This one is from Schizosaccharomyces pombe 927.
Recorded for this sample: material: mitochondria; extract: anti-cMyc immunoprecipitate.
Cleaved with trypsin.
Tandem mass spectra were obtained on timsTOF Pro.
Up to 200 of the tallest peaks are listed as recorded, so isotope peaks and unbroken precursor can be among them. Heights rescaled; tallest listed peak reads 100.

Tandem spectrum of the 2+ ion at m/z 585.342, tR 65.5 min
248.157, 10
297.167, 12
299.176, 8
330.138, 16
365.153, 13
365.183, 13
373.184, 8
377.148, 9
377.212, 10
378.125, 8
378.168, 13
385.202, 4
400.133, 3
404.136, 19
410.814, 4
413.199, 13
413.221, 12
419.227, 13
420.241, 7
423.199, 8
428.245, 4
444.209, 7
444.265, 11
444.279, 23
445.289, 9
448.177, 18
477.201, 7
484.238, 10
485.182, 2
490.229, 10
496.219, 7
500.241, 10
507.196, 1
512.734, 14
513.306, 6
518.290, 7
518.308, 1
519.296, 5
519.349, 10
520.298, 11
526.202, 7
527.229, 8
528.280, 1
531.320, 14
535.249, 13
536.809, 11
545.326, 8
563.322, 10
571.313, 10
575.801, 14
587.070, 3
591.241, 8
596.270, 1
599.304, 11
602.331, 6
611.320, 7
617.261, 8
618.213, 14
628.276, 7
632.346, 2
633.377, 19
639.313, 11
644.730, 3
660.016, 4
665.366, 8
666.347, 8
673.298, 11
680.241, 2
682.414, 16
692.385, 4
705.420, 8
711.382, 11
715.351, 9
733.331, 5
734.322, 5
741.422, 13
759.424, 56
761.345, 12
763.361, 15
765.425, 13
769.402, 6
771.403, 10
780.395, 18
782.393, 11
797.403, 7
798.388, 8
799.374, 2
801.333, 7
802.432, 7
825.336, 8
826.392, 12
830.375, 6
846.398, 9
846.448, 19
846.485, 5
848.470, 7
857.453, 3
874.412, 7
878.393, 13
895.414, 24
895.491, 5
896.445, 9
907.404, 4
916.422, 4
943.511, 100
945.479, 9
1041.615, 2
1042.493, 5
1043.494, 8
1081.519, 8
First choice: LLPSLDSPVTK, probability 99%
PTMs: none
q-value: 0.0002
Protein's organism: Schizosaccharomyces pombe
Interpreted peaks: y9 (943.511) | y7 (759.424) | y4 (444.279) | y8 (846.448) | y5 (531.320) | internal-PSLD (413.199) | y7-H2O (741.422) | y2 (248.157) | y5-H2O (513.306)